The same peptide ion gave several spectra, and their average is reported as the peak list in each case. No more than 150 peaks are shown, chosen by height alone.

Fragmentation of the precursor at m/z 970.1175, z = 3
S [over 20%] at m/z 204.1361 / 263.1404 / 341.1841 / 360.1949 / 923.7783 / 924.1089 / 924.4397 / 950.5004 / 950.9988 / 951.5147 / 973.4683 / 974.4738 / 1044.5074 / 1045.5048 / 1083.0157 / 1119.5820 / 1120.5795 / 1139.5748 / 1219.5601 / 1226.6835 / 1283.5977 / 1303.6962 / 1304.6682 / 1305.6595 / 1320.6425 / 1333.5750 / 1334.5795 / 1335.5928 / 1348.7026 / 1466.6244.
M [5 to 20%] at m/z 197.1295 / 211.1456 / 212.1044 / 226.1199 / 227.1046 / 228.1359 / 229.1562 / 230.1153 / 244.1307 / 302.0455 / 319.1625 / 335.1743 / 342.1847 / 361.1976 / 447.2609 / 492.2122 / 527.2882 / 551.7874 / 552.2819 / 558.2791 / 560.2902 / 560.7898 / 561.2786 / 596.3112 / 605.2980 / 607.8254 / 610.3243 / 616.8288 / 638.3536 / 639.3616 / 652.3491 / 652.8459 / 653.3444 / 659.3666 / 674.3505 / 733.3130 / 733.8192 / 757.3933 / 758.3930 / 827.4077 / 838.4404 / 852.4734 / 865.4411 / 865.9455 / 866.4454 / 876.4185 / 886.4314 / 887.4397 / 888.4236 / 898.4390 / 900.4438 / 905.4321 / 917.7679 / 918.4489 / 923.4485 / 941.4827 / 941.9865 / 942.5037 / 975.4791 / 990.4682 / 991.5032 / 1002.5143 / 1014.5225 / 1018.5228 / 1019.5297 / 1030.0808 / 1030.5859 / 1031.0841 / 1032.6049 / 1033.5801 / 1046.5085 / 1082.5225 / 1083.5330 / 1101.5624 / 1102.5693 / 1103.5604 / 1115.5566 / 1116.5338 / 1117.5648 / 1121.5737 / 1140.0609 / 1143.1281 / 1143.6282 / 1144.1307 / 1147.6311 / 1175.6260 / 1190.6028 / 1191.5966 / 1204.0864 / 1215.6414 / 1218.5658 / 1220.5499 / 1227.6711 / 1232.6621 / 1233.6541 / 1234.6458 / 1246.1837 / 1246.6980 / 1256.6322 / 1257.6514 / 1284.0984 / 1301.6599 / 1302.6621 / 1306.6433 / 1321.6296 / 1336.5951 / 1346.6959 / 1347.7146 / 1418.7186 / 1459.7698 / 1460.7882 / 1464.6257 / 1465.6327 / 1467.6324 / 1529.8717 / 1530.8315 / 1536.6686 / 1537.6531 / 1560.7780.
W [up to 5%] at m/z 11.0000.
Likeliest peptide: AAGYELGK(+68.03)DITLAM(+15.99)DC(+57.02)AASEFYKDGK
Probability: 0.90
Modified residues: crotonylation on K8, oxidation on M14 and carbamidomethylation on C16; Chemical formula: C127H194N30O44S2; Monoisotopic mass: 2907.3307 Da; Intensity explained: 13%; Bond coverage: 12 of 25; Organism: Escherichia coli; Stretches of unproven order: A1-E5, G7-D9, I10-A13, M14-C16, A18-S19, G25-K26
Ions assigned: 204.1361 y2; 319.1625 y3; 447.2609 y4; 492.2122 b5; 558.2791 y10++; 605.2980 b6; 610.3243 y5; 757.3933 y6; 758.3930 y6 isotope; 886.4314 y7; 887.4397 y7 isotope; 973.4683 b9; 974.4738 b9 isotope; 975.4791 b9 2nd isotope; 1044.5074 y9; 1045.5048 y9 isotope; 1046.5085 y9 2nd isotope; 1115.5566 y10; 1537.6531 y13

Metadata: Sample organism: Escherichia coli. Peptide fragmentation: HCD.